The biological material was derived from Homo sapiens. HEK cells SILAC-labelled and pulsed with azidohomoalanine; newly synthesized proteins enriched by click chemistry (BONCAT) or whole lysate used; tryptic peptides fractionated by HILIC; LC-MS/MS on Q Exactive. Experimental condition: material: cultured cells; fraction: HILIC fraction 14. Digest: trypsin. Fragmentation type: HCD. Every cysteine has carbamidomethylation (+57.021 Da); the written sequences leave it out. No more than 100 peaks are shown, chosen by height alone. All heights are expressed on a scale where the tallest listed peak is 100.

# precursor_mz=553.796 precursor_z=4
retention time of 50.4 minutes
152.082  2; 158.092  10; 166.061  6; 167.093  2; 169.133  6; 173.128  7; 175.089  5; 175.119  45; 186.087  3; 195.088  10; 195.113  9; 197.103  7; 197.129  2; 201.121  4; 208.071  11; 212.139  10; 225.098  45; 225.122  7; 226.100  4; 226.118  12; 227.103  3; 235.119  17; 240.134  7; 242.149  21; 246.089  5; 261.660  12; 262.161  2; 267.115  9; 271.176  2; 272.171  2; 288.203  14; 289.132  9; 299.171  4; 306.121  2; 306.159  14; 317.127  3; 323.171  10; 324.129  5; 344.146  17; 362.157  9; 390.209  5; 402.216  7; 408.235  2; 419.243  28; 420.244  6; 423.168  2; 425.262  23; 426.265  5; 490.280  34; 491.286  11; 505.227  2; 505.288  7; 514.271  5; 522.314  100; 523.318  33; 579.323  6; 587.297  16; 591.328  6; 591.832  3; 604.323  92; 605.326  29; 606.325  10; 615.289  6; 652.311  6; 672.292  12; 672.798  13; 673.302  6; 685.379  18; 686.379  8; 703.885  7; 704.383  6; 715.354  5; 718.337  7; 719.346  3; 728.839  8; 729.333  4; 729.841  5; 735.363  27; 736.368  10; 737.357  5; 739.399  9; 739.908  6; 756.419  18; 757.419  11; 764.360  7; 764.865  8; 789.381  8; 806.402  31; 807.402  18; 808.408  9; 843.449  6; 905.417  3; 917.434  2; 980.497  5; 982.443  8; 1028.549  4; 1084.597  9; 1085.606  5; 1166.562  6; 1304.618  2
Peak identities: 175.12 y1, 306.16 y2, 419.24 y3, 490.28 y4, 604.32 y5, 735.36 y6, 806.40 y7, 242.15 b2, 756.42 b6, 1084.60 b9, 591.33 b10(2+), 703.89 b12(2+), 739.40 b13(2+), 158.09 y1-17, 289.13 y2-17, 402.22 y3-17, 587.30 y5-17, 718.34 y6-17, 917.43 y8-17, 225.12 b2-17, 186.09 internal-NA, 195.11 internal-PP, 226.12 internal-PQ, 227.10 internal-EP, 246.09 internal-MN, 299.17 internal-NAL, 317.13 internal-AMN, 323.17 internal-PPQ, 420.24 y3 iso1, 491.29 y4 iso1, 591.83 b10(2+) iso1, 605.33 y5 iso1, 606.33 y5 iso2, 704.38 b12(2+) iso1, 719.35 y6-17 iso1, 736.37 y6 iso1, 739.91 b13(2+) iso1, 757.42 b6 iso1, 807.40 y7 iso1, 808.41 y7 iso2, 1085.61 b9 iso1
First choice: IQKKEEKAEPPQAMNALMR - almost certain, 99%
Intensity explained: 51% | Protein match: Interleukin enhancer-binding factor 3 (ILF3, Q12906) | Location: 390-408